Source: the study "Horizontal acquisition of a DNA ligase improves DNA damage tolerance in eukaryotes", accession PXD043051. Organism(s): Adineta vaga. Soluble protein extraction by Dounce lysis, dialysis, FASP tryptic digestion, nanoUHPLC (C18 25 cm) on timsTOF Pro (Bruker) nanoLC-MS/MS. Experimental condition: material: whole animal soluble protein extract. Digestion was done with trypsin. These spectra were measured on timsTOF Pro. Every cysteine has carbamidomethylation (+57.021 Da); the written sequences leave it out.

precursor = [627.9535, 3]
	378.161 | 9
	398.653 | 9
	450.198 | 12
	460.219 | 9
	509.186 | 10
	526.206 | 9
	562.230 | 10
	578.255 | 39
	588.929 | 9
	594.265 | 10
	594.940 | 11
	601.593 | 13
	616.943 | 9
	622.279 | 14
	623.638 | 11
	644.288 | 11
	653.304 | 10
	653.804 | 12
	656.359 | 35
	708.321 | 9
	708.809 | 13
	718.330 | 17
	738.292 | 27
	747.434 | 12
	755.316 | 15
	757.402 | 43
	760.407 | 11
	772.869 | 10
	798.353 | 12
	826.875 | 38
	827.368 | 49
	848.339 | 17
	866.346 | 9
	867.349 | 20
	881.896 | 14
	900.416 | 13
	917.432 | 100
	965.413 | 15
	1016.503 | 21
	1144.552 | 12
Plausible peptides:
* TQGYQCQVCTCVIHK (99%)
Mods: only the fixed ones | Error: +2.9 ppm | Order not shown by the fragments: C11-K15
Fragment annotation:
	378.161 | 9 n/a
	398.653 | 9 n/a
	450.198 | 12 b4
	460.219 | 9 n/a
	509.186 | 10 n/a
	526.206 | 9 n/a
	562.230 | 10 n/a
	578.255 | 39 b5
	588.929 | 9 n/a
	594.265 | 10 y14(3+)
	594.940 | 11 n/a
	601.593 | 13 n/a
	616.943 | 9 n/a
	622.279 | 14 parent-17(3+)
	623.638 | 11 n/a
	644.288 | 11 y10-17(2+)
	653.304 | 10 n/a
	653.804 | 12 n/a
	656.359 | 35 y5
	708.321 | 9 y11-17(2+)
	708.809 | 13 n/a
	718.330 | 17 n/a
	738.292 | 27 b6
	747.434 | 12 n/a
	755.316 | 15 n/a
	757.402 | 43 y6
	760.407 | 11 n/a
	772.869 | 10 n/a
	798.353 | 12 y12(2+)
	826.875 | 38 y13(2+)
	827.368 | 49 n/a
	848.339 | 17 b7-18
	866.346 | 9 b7
	867.349 | 20 n/a
	881.896 | 14 y14-18(2+)
	900.416 | 13 y7-17
	917.432 | 100 y7
	965.413 | 15 b8
	1016.503 | 21 y8
	1144.552 | 12 y9